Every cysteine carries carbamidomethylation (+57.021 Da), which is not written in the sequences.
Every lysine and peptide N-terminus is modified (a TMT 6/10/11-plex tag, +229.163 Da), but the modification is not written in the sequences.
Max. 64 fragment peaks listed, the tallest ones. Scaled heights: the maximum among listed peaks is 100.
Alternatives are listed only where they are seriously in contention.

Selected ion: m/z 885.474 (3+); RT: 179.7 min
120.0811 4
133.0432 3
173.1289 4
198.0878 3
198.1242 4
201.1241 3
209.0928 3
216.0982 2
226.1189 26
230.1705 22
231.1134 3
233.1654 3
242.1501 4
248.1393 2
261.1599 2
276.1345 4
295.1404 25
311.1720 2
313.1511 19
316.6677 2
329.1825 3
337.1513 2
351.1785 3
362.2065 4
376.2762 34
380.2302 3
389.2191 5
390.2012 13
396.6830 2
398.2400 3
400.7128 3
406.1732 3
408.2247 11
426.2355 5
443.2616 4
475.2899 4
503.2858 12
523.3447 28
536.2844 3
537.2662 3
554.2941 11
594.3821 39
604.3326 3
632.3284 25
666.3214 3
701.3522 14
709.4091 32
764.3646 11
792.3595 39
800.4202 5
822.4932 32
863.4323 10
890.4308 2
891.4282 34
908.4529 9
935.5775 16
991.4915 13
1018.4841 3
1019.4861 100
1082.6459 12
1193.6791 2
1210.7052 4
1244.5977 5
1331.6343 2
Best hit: CIECVQPQSLQFIIDAFK [0.99]
Modified residues: only the fixed ones
Molecular formula: C114[13C]8H194N26[15N]2O33S2
Monoisotopic mass: 2653.4014 Da
Explained intensity: 88%
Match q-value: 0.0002
Annotation: b6+ 1019.4861, y3+ 594.3821, b4+ 792.3595, b5+ 891.4282, y1+ 376.2762, y4+ 709.4091, y5+ 822.4932, y2+ 523.3447, QP internal 226.1189, PQS-H2O internal 295.1404, b3+ 632.3284, tag ion 230.1705, PQS internal 313.1511, y6+ 935.5775, a6+ 991.4915, b1+ 390.2012, y7+ 1082.6459, b2+ 503.2858, PQSLQ internal 554.2941, a4+ 764.3646, a5+ 863.4323, b8+ 1244.5977, LQF internal 389.2191, PQSL internal 426.2355, LQ internal 242.1501, QF internal 276.1345, y8+ 1210.7052, Imm-F 120.0811, QP-CO internal 198.1242, SL-CO internal 173.1289, a2+ 475.2899, a1+ 362.2065, QS-H2O internal 198.0878, QSL internal 329.1825, FI-CO internal 233.1654, a3+ 604.3326, SL internal 201.1241, Imm-C(cam) 133.0432, QSL-H2O internal 311.1720, FI internal 261.1599, QS internal 216.0982, y8-NH3+ 1193.6791, b9+ 1331.6343, QF-CO internal 248.1393

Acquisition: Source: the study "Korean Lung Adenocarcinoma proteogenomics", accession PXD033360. Organism(s): Homo sapiens. Conditions of this sample: material: lung tissue; clinical group: never-smoker lung adenocarcinoma without EGFR or ALK alteration; extract: tryptic peptides, high-pH reversed-phase fraction, global proteome; fraction: 16. The peptides come from proteins digested with trypsin. Fragment spectra were generated by HCD and measured on Q Exactive.